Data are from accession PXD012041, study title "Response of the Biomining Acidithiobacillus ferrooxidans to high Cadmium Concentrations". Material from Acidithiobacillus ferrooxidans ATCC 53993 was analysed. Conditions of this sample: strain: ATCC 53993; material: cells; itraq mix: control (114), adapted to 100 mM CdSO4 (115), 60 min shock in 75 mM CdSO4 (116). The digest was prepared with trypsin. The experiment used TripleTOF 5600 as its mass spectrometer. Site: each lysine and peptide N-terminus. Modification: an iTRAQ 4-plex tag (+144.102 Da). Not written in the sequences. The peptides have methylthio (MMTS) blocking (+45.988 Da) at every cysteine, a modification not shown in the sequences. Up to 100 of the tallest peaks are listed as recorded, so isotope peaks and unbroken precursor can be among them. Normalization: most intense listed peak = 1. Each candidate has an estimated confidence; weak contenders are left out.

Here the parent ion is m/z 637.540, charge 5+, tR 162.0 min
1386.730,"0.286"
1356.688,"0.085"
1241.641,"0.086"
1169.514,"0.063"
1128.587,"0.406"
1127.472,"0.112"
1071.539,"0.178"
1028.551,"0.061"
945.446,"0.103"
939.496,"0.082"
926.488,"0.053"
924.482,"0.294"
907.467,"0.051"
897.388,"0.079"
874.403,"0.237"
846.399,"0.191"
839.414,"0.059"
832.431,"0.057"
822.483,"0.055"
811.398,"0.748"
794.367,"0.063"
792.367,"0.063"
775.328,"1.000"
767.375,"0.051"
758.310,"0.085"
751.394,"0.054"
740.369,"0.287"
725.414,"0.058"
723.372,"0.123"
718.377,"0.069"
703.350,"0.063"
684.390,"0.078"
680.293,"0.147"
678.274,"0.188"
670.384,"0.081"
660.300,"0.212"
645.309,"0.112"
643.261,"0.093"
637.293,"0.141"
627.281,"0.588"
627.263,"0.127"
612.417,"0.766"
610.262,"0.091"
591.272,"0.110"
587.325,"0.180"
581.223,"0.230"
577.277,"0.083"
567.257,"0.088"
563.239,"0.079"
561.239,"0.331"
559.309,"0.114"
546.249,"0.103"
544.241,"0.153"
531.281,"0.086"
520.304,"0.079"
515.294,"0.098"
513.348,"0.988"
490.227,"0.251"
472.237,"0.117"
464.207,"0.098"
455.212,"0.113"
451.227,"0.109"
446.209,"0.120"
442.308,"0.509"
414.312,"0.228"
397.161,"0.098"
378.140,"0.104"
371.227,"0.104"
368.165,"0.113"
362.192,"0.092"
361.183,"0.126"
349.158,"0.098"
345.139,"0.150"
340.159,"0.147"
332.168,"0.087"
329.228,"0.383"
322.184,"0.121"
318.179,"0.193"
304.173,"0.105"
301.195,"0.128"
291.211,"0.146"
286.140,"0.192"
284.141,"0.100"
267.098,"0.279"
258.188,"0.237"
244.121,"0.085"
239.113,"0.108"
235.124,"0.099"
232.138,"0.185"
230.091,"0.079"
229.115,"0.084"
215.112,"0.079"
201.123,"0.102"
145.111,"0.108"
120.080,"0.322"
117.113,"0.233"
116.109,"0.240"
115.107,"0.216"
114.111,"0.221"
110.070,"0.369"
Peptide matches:
#1 IAIAVPPHNDVDVLTQDLGFIAIHEEGR [almost certain]
Modified residues: only the fixed ones
Calculated monoisotopic mass: 3182.6846 Da
Matched intensity: 60%
Bond coverage: 17 of 27
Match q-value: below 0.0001
Taxon: Acidithiobacillus ferrooxidans
Fragment assignments: 232.138 y2, 361.183 y3, 490.227 y4, 627.281 y5, 740.369 y6, 811.398 y7, 924.482 y8, 1071.539 y9, 1128.587 y10, 1241.641 y11, 1356.688 y12, 258.188 b1, 329.228 b2, 442.308 b3, 513.348 b4, 612.417 b5, 1386.730 b12, 1028.551 b18²⁺, 215.112 y2-NH3, 610.262 y5-NH3, 794.367 y7-NH3, 907.467 y8-NH3, 520.304 b9-H2O²⁺, 414.312 a3, 201.123 int DL-CO, 229.115 int DL, 286.140 int DLG, 318.179 int LGF, 322.184 int AIH, 332.168 int PPH, 345.139 int TQD, 349.158 int PHN, 446.209 int PPHN, 451.227 int AIHE, 561.239 int PPHND, 660.300 int PPHNDV, 678.274 int PHNDVD, 110.070 imm. H, 120.080 imm. F, 114.111 tag reporter, 115.107 tag reporter, 116.109 tag reporter, 117.113 tag reporter